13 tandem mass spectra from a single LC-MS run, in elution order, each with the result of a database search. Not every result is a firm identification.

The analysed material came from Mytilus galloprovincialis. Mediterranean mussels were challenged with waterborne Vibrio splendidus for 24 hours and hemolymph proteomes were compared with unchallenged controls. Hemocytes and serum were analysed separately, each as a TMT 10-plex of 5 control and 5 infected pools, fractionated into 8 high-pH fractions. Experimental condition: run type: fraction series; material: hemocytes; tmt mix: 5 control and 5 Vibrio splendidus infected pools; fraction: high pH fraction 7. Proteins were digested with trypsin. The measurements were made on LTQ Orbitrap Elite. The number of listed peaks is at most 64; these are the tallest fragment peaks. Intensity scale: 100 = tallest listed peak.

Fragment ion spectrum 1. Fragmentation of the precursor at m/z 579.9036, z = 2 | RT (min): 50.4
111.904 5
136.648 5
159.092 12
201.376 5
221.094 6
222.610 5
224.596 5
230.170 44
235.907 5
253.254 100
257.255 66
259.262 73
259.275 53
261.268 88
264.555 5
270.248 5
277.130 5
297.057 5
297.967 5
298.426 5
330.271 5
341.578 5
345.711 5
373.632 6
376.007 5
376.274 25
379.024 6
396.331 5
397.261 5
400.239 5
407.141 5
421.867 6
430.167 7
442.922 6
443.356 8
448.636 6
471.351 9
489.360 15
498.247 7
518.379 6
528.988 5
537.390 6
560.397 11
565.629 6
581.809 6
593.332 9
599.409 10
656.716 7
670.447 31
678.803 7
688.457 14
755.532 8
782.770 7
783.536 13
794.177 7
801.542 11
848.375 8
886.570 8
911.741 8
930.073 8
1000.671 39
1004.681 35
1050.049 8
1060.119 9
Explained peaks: nothing assigned
Best hit: no reliable match

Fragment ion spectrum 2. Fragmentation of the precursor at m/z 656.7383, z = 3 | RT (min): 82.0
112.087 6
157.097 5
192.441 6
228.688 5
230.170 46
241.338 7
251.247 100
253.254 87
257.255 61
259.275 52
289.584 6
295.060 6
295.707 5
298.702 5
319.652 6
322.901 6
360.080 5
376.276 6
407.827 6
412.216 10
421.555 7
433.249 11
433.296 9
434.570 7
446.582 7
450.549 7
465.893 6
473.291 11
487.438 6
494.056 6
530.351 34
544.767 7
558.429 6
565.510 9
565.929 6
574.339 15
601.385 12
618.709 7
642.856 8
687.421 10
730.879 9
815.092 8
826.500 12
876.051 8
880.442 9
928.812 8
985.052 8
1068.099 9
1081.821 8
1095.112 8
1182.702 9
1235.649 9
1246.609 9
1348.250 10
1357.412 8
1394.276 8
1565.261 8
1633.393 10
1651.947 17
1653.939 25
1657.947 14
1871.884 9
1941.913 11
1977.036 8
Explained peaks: y1 +K(tmt) 376.276, y2 +G 433.296, y3 +P 530.351, y4 +A 601.385, b2 +K(tmt)D 473.291, b3 +T 574.339, b4 +I 687.421, b5-NH3 826.500, immonium R-NH3 112.087, intact tag 230.170
Best hit: K(tmt)DTIRPSINLAPGK(tmt), about even, 50%; or (tmt)-KDTIRPSINLAPGK(tmt), about even, 40%
Localization is not certain.

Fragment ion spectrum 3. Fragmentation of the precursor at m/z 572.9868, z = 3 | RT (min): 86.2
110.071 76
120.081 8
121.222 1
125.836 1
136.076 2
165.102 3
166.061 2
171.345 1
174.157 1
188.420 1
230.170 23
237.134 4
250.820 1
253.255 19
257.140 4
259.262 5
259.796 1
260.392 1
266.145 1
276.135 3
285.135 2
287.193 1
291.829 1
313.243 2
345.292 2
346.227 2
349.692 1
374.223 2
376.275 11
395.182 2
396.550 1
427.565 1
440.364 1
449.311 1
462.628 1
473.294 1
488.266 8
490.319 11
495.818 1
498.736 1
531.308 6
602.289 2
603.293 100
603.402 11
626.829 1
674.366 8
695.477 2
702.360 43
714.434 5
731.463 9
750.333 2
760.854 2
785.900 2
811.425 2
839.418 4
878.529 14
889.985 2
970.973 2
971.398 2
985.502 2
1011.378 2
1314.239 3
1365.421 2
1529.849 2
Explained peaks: y1 +K(tmt) 376.275, y2 +N 490.319, y3 +L 603.402, y4 +Q 731.463, y5 +F 878.529, b1 +(tmt)-G 287.193, b2 +S 374.223, b3 +N 488.266, b4 +D 603.293, b5 +V 702.360, b6 +H 839.418, y2-NH3 473.294, y4-NH3 714.434, a2 346.227, a5 674.366, a6 811.425, int(VH) 237.134, int(HF-CO) 257.140, int(FQ) 276.135, int(HF) 285.135, immonium H 110.071, immonium F 120.081, intact tag 230.170
Best hit: (tmt)-GSNDVHFQLNK(tmt), more likely than not, 75%; or none of these, less likely, 25%

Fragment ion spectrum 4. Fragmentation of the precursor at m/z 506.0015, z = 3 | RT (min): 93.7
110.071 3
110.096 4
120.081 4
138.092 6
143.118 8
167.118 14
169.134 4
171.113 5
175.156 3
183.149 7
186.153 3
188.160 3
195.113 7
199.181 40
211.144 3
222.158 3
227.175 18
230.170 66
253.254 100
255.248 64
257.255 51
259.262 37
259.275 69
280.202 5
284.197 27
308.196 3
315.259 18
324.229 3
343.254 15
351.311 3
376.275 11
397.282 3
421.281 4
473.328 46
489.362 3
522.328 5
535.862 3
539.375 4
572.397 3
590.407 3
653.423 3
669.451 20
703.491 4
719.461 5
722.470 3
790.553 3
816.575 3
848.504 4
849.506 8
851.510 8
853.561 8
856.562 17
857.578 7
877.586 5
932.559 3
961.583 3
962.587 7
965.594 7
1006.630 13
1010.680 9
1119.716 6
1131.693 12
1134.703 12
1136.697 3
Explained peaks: y1 +K(tmt) 376.275, y3 +GK(tmt) 790.553, y4 +S 877.586, y5 +E 1006.630, y6 +I 1119.716, b2 +IL 227.175, b3 +G 284.197, b4 +L 397.282, a2 199.181, intact tag 230.170
Best hit: ILGLIESGK(tmt)K(tmt), highly likely, 90%

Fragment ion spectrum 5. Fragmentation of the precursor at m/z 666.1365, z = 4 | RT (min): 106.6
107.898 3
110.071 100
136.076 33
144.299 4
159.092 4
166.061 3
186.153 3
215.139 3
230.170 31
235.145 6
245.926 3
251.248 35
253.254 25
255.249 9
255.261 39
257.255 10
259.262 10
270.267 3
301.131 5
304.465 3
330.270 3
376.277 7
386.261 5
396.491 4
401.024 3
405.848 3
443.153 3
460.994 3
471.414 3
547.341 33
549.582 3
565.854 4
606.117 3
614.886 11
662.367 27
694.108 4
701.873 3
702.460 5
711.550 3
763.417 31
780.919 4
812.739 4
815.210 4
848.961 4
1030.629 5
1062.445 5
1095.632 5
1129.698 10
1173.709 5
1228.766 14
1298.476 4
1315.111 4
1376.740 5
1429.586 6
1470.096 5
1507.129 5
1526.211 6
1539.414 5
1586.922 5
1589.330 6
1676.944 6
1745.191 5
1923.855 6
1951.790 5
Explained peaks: y1 +K(tmt) 376.277, y3 +GN 547.341, y4 +N(deam) 662.367, y5 +T 763.417, b2 +(tmt)-K(tmt)D 702.460, b5 +QTV 1030.629, b6 +V 1129.698, b7 +V 1228.766, b7++ 614.886, int(TL) 215.139, int(HY) 301.131, immonium H 110.071, immonium Y 136.076, intact tag 230.170
Best hit: (tmt)-K(tmt)DQTVVVHYVGTLTN(deam)GNK(tmt), less likely, 35%; or none of these, more likely than not, 65%

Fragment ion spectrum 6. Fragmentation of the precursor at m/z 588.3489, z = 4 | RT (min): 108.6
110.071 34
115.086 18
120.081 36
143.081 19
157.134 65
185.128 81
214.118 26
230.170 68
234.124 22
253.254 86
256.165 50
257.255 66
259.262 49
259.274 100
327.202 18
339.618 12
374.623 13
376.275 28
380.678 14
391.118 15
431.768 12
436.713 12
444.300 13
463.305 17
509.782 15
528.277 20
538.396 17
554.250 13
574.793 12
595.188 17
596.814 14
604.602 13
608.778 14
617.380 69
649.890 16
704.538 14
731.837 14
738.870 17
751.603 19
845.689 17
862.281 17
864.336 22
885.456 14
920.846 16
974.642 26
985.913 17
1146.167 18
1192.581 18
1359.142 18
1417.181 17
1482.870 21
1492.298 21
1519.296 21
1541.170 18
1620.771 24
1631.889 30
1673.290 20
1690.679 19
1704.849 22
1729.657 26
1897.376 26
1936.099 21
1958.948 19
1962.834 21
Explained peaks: y1 +K(tmt) 376.275, y2 +S 463.305, y4 +PG 617.380, y5 +K(tmt) 974.642, b2 +LA 185.128, b3 +A 256.165, b4 +A 327.202, a2 157.134, int(AAA) 214.118, immonium H 110.071, intact tag 230.170
Best hit: LAAAILGGVDNIHMK(tmt)PGSK(tmt), highly likely, 90%

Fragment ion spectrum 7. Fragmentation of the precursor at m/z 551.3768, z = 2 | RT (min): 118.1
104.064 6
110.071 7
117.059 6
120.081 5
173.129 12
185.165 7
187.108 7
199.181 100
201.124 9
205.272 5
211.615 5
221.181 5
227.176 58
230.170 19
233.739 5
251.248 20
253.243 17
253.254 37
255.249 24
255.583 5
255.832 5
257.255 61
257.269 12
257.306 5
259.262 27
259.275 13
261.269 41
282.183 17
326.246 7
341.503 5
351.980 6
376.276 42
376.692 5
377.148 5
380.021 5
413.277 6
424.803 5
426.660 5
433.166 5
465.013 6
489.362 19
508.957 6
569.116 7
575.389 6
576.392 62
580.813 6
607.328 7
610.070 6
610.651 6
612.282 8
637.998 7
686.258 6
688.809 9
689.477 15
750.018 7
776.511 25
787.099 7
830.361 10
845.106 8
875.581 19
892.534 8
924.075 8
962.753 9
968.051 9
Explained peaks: y1 +K(tmt) 376.276, y2 +L 489.362, y3 +S 576.392, y4 +I 689.477, y5 +S 776.511, y6 +V 875.581, b2 +II 227.176, b3 +V 326.246, b4 +S 413.277, a2 199.181, intact tag 230.170
Best hit: IIVSISLK(tmt), almost certain, 99%

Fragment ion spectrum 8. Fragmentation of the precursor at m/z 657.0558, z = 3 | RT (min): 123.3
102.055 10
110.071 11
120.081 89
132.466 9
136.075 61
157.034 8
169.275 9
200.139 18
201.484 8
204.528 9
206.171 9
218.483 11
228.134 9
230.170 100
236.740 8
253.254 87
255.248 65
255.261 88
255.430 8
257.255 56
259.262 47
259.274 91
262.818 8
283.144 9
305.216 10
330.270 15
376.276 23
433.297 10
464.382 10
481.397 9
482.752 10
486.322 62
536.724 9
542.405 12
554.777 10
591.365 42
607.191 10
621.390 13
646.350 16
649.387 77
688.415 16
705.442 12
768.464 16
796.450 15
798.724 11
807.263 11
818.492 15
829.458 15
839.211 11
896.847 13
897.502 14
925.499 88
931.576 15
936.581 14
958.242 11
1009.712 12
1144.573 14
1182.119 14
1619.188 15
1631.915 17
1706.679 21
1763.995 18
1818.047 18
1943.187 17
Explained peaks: y1 +K(tmt) 376.276, y3 +NT 591.365, y5 +NI 818.492, y6 +I 931.576, b2 +K(tmt)Q 486.322, b3 +Y 649.387, b4 +F 796.450, b5 +E 925.499, a1 330.270, a3 621.390, a4 768.464, a5 897.502, immonium E 102.055, immonium F 120.081, immonium Y 136.075, intact tag 230.170
Best hit: K(tmt)QYFEIININTK(tmt), highly likely, 95%

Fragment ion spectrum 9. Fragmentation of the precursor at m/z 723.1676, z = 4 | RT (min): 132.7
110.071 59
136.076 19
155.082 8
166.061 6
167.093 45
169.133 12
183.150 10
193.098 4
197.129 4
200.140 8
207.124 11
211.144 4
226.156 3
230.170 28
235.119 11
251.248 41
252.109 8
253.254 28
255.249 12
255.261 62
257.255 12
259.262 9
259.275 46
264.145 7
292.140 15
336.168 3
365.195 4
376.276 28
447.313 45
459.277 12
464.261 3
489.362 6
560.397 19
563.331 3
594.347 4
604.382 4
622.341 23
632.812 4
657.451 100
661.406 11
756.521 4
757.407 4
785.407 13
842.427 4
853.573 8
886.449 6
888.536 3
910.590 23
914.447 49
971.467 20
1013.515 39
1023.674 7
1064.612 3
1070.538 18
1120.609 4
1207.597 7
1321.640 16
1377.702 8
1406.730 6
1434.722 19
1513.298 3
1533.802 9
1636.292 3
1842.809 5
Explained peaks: y1 +K(tmt) 376.276, y2 +A 447.313, y3 +I 560.397, y4 +P 657.451, y5 +V 756.521, y6 +P 853.573, y7 +G 910.590, y8 +I 1023.674, b2 +(tmt)-TQ 459.277, b3 +Y 622.341, b4 +Y 785.407, b5 +E 914.447, b6 +V 1013.515, b7 +H(cam) 1207.597, b8 +N 1321.640, b9 +I 1434.722, b10 +V 1533.802, a3 594.347, a4 757.407, a5 886.449, a9 1406.730, int(GP) 155.082, int(VP-CO) 169.133, int(PI-CO) 183.150, int(VP) 197.129, int(PH-CO) 207.124, int(PI) 211.144, int(PH) 235.119, immonium H 110.071, immonium Y 136.076, intact tag 230.170
Best hit: (tmt)-TQYYEVH(cam)NIVVPHIGPVPIAK(tmt), more likely than not, 70%; or none of these, less likely, 30%

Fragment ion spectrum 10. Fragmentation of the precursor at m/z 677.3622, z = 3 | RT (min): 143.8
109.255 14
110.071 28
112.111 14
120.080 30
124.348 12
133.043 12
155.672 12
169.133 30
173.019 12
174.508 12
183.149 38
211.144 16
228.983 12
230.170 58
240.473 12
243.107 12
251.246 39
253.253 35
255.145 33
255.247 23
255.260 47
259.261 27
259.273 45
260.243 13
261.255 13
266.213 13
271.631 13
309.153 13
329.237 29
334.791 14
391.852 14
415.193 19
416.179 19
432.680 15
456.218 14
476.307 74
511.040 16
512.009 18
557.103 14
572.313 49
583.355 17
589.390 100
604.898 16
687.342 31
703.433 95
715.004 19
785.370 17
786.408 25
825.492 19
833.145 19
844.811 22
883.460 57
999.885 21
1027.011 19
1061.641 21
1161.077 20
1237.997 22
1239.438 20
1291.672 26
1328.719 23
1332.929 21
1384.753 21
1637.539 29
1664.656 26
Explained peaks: y5 572.313, y6 +D 687.342, y7 +V 786.408, y8 +P 883.460, b1 +(tmt)-V 329.237, b2 +F 476.307, b3 +L 589.390, b4 +N 703.433, y2-NH3 255.145, y4-NH3 456.218, int(DVNS) 416.179, immonium F 120.080, immonium C(cam) 133.043, intact tag 230.170
Best hit: (tmt)-VFLNLNC(cam)GPVDVNSPR, almost certain, 99%

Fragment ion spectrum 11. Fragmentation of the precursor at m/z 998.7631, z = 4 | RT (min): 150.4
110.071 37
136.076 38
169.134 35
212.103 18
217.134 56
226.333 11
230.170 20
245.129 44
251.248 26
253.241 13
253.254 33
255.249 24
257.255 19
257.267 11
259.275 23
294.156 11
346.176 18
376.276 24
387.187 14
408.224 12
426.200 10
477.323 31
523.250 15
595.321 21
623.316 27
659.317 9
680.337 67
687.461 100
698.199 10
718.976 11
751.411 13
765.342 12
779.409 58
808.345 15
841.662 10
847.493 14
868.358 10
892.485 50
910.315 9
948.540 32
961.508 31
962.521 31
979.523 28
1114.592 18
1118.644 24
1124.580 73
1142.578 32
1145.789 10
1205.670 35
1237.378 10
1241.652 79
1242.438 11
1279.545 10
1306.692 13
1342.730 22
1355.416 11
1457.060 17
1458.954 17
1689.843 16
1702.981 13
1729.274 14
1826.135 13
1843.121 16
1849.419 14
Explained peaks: y1 +K(tmt) 376.276, y2 +T 477.323, y4 +PL 687.461, y5 +C(cam) 847.493, y6 +T 948.540, y8 +GL 1118.644, y9 +S 1205.670, y10 +H 1342.730, b4 387.187, b6 +VH 623.316, b7 +G 680.337, b8 +V 779.409, b9 +I 892.485, b10 +S 979.523, b11 +Y 1142.578, b12 +V 1241.652, b10-H2O 961.508, b11-H2O 1124.580, a6 595.321, a8 751.411, a11 1114.592, int(PN) 212.103, int(PF-CO) 217.134, int(PF) 245.129, int(VHG) 294.156, int(PFT) 346.176, int(PPNV) 408.224, int(PNVD) 426.200, int(PPNVD) 523.250, immonium H 110.071, immonium Y 136.076, intact tag 230.170
Best hit: VTADVHGVISYVPVPFTPPNVDGC(cam)QHSGLTC(cam)PLTK(tmt), highly likely, 90%

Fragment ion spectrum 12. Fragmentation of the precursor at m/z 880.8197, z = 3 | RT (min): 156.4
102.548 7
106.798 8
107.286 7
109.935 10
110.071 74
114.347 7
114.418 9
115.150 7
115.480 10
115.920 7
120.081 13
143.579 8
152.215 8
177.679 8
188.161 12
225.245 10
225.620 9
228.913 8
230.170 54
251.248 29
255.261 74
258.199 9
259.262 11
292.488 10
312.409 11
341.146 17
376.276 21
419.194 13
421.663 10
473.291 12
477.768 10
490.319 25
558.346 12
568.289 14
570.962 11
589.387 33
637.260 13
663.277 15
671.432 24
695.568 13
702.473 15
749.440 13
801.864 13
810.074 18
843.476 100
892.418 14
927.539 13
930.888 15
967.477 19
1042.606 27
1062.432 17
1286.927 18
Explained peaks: y1 +K(tmt) 376.276, y2 +N 490.319, y3 +V 589.387, y4 +L 702.473, y7 +PDQ 1042.606, b3 +(tmt)-TLN 558.346, b4 +L 671.432, b6 +N(deam)G 843.476, y6-H2O 927.539, int(PDQ) 341.146, int(VGFD) 419.194, immonium H 110.071, immonium F 120.081, intact tag 230.170
Best hit: (tmt)-TLNLN(deam)GHVGFDSLPDQLVNK(tmt), highly likely, 85%; or none of these, less likely, 15%

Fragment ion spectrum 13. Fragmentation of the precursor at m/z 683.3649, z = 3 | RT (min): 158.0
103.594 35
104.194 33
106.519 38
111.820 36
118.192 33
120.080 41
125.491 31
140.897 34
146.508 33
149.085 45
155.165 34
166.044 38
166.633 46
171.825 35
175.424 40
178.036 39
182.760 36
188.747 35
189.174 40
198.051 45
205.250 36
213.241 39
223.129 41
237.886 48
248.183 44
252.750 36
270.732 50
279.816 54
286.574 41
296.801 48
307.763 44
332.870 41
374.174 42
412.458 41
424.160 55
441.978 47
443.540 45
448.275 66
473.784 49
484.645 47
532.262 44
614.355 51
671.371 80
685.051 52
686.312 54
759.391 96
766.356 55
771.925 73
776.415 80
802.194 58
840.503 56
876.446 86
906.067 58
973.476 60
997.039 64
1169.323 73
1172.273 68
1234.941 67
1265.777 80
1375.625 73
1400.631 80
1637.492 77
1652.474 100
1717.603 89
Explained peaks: y4 532.262, y6 +NI 759.391, y8 +DV 973.476, b2 +(tmt)-FA 448.275, b6 776.415, b5-H2O 671.371, immonium F 120.080
Best hit: (tmt)-FAPGSSLVSDVNIGWNR, more likely than not, 65%; or none of these, less likely, 35%